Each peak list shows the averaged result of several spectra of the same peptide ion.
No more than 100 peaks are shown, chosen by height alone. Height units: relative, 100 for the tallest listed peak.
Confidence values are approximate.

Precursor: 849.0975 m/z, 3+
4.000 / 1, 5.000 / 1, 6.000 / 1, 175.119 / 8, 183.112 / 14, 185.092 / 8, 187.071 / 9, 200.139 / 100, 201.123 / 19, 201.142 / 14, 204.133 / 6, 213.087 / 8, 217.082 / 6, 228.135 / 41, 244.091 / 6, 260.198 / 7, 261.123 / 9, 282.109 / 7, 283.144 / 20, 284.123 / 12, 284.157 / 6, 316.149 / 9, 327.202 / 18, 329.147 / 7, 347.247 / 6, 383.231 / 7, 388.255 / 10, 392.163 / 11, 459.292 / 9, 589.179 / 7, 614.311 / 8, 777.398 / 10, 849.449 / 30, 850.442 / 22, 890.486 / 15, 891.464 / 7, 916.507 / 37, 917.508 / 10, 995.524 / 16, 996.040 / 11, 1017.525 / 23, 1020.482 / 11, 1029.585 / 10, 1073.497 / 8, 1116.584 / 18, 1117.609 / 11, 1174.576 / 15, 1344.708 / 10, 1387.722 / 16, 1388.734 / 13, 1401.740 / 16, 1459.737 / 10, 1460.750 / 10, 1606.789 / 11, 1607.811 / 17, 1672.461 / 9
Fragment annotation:
y1 175.12
int VT-H2O 183.11
int PS 185.09
a2 200.14
int VT 201.12
a2 13C 201.14
int DP 213.09
int TN[Deamidated] 217.08
b2 228.14
int PSV 284.16
int VTN[Deamidated] 316.15
b3 327.20
int PSVV 383.23
y8 1017.53
y9 1116.58
y11 1344.71
y12 1459.74
y12 13C 1460.75
y13 1606.79
y13 13C 1607.81
Top hit: NIVN[Deamidated]DPSVVFDDIVTN[Deamidated]EQIQKR (prob. 90%)
Modified residues: deamidation on N4 and deamidation on N16; Elemental formula: C110H177N29O40; Theoretical neutral mass: 2544.2708 Da; Cleavages seen: 8 of 21; Protein: Ribonucleoside-diphosphate reductase 1 subunit beta (nrdB, P69924); Residues: 129-150; Stretches of unproven order: N1-I2, N4-V9, D12-I13, T15-K21

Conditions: The origin of the sample is Escherichia coli. Method used for fragmentation: HCD.